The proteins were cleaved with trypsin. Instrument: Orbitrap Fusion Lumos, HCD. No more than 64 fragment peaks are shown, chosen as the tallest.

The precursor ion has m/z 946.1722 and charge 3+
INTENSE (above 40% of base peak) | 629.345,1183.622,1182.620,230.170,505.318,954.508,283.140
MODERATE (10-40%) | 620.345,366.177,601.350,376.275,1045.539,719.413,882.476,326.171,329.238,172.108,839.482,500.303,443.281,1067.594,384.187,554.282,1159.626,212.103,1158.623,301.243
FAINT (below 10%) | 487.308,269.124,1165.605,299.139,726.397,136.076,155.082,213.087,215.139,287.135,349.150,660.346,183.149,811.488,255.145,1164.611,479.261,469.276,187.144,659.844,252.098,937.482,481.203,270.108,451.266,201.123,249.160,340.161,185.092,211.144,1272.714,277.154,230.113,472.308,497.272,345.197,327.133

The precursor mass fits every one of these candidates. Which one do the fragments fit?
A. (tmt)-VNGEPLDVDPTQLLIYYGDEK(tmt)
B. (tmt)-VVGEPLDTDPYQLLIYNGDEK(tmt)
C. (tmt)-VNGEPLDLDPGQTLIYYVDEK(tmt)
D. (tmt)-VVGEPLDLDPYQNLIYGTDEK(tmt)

(tmt)-VNGEPLDLDPGQTLIYYVDEK(tmt), option C.

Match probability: 0.99
Annotated peaks:
ion	m/z
immonium Y	136.076
internal PG	155.082
internal PL-CO	183.149
internal DP-CO	185.092
internal TL-CO	187.144
internal PL	211.144
internal QT-H2O	212.103
internal DP	213.087
internal TL	215.139
internal QT	230.113
tag ion	230.170
internal IY-CO	249.160
internal GQT-H2O	269.124
internal DPG	270.108
internal IY	277.154
internal PGQ	283.140
internal GQT	287.135
internal YY-CO	299.139
a1	301.243
internal PLD	326.171
internal YY	327.133
b1	329.238
y1	376.275
internal PGQT	384.187
b2	443.281
a3	472.308
y2-H2O	487.308
internal PGQTL	497.272
b3	500.303
y2	505.318
internal PLDLD	554.282
a4	601.350
y3	620.345
b4	629.345
y4	719.413
b5	726.397
a6	811.488
b6	839.482
y5	882.476
b7-NH3	937.482
b7	954.508
y6	1045.539
b8	1067.594
y7	1158.623
y7 iso1	1159.626
b9-H2O	1164.611
b9	1182.620
b9 iso1	1183.622